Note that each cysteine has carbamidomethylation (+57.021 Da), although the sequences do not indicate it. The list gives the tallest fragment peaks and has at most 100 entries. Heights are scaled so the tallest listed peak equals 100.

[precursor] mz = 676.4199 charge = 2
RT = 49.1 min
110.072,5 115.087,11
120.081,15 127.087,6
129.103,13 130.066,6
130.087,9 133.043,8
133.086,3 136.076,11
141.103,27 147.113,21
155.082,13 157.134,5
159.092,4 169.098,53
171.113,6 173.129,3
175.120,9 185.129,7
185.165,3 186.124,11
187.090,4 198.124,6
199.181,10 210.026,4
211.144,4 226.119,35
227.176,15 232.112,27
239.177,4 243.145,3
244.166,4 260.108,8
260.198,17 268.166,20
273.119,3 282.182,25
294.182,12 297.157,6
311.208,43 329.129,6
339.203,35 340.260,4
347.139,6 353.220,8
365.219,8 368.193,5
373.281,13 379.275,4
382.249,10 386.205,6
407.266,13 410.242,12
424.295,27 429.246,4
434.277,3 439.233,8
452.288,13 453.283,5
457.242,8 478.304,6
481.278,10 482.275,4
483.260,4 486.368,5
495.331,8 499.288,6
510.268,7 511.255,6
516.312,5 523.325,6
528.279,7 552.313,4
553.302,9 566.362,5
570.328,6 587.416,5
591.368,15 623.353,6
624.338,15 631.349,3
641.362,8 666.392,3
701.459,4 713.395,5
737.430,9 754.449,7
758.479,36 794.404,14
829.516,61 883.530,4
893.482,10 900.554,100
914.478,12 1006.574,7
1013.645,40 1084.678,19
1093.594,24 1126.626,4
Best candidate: LGPALAAGNTLIIK (prob. 99%)
Monoisotopic mass: 1350.8235 Da
Bonds covered: 12 of 13
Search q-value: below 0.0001
Precursor neutral mass: 1350.825 Da
Order not fixed by the main ion series: L1-G2
Fragment annotation: y1-H2O = 129.10, y1-NH3 = 130.09, y1 = 147.11, b2 = 171.11, internal GPA = 226.12, y2 = 260.20, b3 = 268.17, internal GNT = 273.12, internal PAL = 282.18, a4 = 311.21, b4 = 339.20, internal LII = 340.26, internal PALA = 353.22, y3 = 373.28, internal GNTL = 386.21, a5 = 424.30, b5-H2O = 434.28, b5 = 452.29, internal PALAAG = 481.28, y4 = 486.37, a6 = 495.33, b6 = 523.33, y5 = 587.42, y12(2+) = 591.37, y6 = 701.46, y7 = 758.48, y8 = 829.52, y9-NH3 = 883.53, y9 = 900.55, y10 = 1013.65, y11 = 1084.68

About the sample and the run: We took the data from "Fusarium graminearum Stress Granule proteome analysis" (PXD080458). The specimen is from Fusarium graminearum. Stress granule-enriched fraction separated by SDS-PAGE; bands excised and trypsin digested; EASY-nLC-1000 with PepMap C18, 90 min gradient; Q Exactive, positive mode, data-dependent top-10 HCD. The sample: extract: stress granule-enriched fraction. The peptides result from digestion with trypsin. Data acquired on Q Exactive.